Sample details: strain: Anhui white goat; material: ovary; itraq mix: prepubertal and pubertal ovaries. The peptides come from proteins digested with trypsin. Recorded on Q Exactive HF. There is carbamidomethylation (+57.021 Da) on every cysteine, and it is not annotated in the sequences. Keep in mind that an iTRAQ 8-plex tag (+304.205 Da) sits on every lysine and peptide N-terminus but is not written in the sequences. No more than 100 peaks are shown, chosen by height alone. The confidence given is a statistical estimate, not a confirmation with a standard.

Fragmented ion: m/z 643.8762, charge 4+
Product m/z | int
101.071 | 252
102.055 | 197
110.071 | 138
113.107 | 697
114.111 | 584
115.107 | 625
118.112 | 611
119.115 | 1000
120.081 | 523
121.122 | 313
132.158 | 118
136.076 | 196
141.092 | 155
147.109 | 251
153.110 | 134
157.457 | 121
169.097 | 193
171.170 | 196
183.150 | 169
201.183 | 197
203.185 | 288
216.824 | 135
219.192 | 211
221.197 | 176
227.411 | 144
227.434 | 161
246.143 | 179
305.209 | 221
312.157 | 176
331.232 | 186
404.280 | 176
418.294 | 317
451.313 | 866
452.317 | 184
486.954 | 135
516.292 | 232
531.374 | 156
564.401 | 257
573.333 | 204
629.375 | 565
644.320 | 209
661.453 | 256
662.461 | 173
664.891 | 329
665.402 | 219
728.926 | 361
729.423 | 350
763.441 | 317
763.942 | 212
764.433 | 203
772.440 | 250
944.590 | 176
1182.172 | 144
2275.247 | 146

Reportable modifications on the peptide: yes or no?
No, none to report.

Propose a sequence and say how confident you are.
VNEIRDILAQSPAAEPLK (prob. 0.99)

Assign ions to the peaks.
451.313 y1, 564.401 y2, 661.453 y3, 331.232 y3^2+, 404.280 b1, 516.292 b6^2+, 629.375 b8^2+, 664.891 b9^2+, 728.926 b10^2+, 772.440 b11^2+, 763.441 b11-H2O^2+, 101.071 imm(Q), 102.055 imm(E), 305.209 tag ion, 113.107 reporter, 114.111 reporter, 115.107 reporter, 118.112 reporter, 119.115 reporter, 121.122 reporter, 452.317 y1 isotope, 662.461 y3 isotope, 729.423 b10^2+ isotope, 763.942 b11-H2O^2+ isotope

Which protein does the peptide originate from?
Laminin subunit beta-1 (LAMB1, A0A452G4X2), residues 1283 to 1300 (other genes whose proteins hold it: 2).

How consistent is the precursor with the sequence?
The mass error is -3.4 ppm, as the calculated m/z is 643.8784.

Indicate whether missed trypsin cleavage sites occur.
Missed after R5; count 1.